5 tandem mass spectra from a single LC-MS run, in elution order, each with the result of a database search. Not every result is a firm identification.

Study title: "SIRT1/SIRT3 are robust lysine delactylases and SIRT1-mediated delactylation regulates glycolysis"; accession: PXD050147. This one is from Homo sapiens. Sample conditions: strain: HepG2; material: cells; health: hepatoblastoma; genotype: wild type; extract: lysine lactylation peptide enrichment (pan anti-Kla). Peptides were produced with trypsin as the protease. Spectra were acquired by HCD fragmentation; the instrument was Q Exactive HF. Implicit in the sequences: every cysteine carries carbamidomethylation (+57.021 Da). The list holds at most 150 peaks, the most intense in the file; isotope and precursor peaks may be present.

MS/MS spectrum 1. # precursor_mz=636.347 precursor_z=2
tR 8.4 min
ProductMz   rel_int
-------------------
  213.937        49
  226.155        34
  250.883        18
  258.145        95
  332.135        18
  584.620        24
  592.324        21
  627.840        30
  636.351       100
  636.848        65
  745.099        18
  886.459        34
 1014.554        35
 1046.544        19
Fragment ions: 636.351 -> parent²⁺, 258.145 -> y3, 636.848 -> parent²⁺ iso1, 1014.554 -> b8, 886.459 -> b7, 226.155 -> b2, 627.840 -> parent-NH3²⁺, 1046.544 -> y9
Rank 1: KPTTEEK(lac)KPAA
Conf.: 35%
Next best: none found

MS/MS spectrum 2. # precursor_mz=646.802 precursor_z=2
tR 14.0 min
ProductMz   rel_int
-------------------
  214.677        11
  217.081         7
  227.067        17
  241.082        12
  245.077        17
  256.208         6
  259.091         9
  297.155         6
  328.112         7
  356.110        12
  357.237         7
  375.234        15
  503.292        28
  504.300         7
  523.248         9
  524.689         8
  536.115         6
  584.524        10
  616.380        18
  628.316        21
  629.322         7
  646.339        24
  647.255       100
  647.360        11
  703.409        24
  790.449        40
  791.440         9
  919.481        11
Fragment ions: 790.449 -> y6, 503.292 -> y3, 703.409 -> y5, 616.380 -> y4, 245.077 -> b2, 227.067 -> b2-H2O, 375.234 -> y2, 356.110 -> b3-H2O, 241.082 -> internal-EE-H2O, 919.481 -> y7, 259.091 -> internal-EE, 504.300 -> y3 iso1, 217.081 -> a2
Rank 1: EDEESSIQK(lac)R
Conf.: 90%
Next best: none found
Mods: lactylation on K9
Bond coverage: 7 of 9
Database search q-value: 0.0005
Protein: Chromodomain-helicase-DNA-binding protein 8 (CHD8, Q9HCK8)
Residues the ladder does not order: E1-D2, K9-R10

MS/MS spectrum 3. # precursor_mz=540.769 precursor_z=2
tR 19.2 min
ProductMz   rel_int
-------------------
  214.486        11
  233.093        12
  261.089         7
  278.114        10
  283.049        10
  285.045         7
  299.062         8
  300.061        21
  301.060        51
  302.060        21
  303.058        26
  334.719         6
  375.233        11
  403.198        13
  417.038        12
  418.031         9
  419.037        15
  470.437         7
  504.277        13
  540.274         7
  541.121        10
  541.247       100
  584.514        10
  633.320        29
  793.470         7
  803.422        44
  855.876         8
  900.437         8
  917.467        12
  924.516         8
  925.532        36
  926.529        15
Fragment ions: 803.422 -> y6, 633.320 -> y4, 504.277 -> y3, 917.467 -> y7, 375.233 -> y2, 278.114 -> b2, 900.437 -> y7-NH3, 261.089 -> b2-NH3
Rank 1: YNGLEEK(lac)R
Conf.: 90%
Next best: none found
Mods: lactylation on K7
Bond coverage: 5 of 7
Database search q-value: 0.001
Protein: AT-rich interactive domain-containing protein 4B (ARID4B, Q4LE39)
Residues the ladder does not order: G3-L4, K7-R8

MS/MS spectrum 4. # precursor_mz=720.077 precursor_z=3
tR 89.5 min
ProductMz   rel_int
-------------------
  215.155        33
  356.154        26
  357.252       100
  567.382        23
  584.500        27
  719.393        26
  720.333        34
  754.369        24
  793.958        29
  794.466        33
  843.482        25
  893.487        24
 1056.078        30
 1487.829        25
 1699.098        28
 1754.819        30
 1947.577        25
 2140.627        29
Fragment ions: 357.252 -> y3, 794.466 -> y13²⁺ iso1, 793.958 -> y13²⁺, 356.154 -> b4-H2O, 1487.829 -> y12, 843.482 -> y14²⁺, 567.382 -> y5
Rank 1: NASTVVVSDK(lac)YNLKPIPLK
Conf.: 25%
Next best: NASTVVVSDKYNLK(lac)PIPLK (15%)

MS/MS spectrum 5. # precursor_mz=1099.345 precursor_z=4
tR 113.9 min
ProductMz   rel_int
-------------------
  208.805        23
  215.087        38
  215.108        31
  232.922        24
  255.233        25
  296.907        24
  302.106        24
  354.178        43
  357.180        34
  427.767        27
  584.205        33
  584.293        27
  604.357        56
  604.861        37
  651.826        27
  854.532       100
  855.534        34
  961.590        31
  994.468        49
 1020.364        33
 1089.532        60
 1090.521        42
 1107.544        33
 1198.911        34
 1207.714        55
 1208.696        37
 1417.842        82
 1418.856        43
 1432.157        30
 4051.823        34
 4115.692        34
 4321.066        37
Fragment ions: 854.532 -> y7, 1417.842 -> y13, 1089.532 -> b10-H2O, 604.357 -> y11²⁺, 1207.714 -> y11, 994.468 -> b9, 354.178 -> internal-PGAQ, 1418.856 -> y13 iso1, 1090.521 -> b10-NH3, 604.861 -> y11²⁺ iso1, 357.180 -> internal-IQD, 855.534 -> y7 iso1, 1107.544 -> b10, 427.767 -> y7²⁺
Rank 1: NAQHVEVESIPLPDM(ox)PHAPSNILIQDIPLPGAQPPSILK(lac)K isolated at M+2
Conf.: 25%
Next best: NAQHVEVESIPLPDM(ox)PHAPSNILIQDIPLPGAQPPSILKK(lac) isolated at M+2 (10%)